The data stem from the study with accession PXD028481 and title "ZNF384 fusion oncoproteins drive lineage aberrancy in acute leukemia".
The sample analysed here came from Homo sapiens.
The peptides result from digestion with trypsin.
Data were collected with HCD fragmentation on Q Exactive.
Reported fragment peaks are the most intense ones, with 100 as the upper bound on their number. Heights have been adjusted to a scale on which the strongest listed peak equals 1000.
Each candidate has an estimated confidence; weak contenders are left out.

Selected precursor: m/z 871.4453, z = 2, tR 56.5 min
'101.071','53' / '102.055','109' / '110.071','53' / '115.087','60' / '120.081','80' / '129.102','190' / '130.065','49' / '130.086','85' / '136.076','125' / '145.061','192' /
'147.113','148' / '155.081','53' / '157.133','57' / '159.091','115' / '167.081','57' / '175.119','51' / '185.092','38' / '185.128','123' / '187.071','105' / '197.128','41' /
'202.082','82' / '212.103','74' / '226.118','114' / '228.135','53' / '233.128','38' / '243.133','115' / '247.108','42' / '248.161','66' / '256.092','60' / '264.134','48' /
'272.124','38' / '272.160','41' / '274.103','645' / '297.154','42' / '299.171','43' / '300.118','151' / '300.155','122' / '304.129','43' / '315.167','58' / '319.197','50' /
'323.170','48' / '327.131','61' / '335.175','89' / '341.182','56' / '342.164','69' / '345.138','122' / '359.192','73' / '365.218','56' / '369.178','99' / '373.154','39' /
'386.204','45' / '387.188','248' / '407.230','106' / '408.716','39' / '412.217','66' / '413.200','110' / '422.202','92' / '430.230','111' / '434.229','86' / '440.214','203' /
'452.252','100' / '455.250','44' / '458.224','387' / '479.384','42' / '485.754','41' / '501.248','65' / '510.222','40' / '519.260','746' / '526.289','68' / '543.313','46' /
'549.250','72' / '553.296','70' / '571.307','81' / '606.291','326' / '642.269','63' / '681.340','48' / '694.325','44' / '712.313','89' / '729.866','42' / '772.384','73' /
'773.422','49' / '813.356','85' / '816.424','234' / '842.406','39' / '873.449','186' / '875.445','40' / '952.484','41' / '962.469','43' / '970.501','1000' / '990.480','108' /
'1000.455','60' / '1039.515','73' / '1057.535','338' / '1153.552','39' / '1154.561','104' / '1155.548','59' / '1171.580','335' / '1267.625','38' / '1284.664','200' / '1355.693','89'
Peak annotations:
- y1, 147.113
- y3, 335.175
- y4, 422.202
- y5, 519.260
- y6, 606.291
- y8, 816.424
- y9, 873.449
- y10, 970.501
- y10²⁺, 485.754
- y11, 1057.535
- y12, 1171.580
- y13, 1284.664
- y14, 1355.693
- b2, 145.061
- b3, 274.103
- b4, 387.188
- b5, 458.224
- b6, 571.307
- b8, 772.384
- y1-H2O, 129.102
- y1-NH3, 130.086
- y5-H2O, 501.248
- y10-H2O, 952.484
- y11-H2O, 1039.515
- y13-NH3, 1267.625
- b3-H2O, 256.092
- b4-H2O, 369.178
- b5-H2O, 440.214
- b6-H2O, 553.296
- a4, 359.192
- a5, 430.230
- a6, 543.313
- int. PG, 155.081
- int. LA-CO, 157.133
- int. SP-H2O, 167.081
- int. SP, 185.092
- int. LA, 185.128
- int. GE, 187.071
- int. NS, 202.082
- int. LN, 228.135
- int. EL, 243.133
- int. SPS, 272.124
- int. LNS-H2O, 297.154
- int. ALN, 299.171
- int. GEL, 300.155
- int. LNS, 315.167
- int. PGPL, 365.218
- int. PSGM, 373.154
- int. ALNS, 386.204
- int. LNSP, 412.217
- int. PGPLS, 452.252
- imm. E, 102.055
Best candidate: SGELALNSPGPLSPSGMK
Est. probability: 99%
PTMs: none
Calculated mass: 1740.8716 Da
Precursor mass error: +2.5 ppm
Explained intensity: 72%
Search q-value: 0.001
Protein match: Transcription factor E2-alpha (TCF3, P15923)
Residues: 127-144
Neutral mass: 1740.876 Da
Cleavage: one end was not made by the enzyme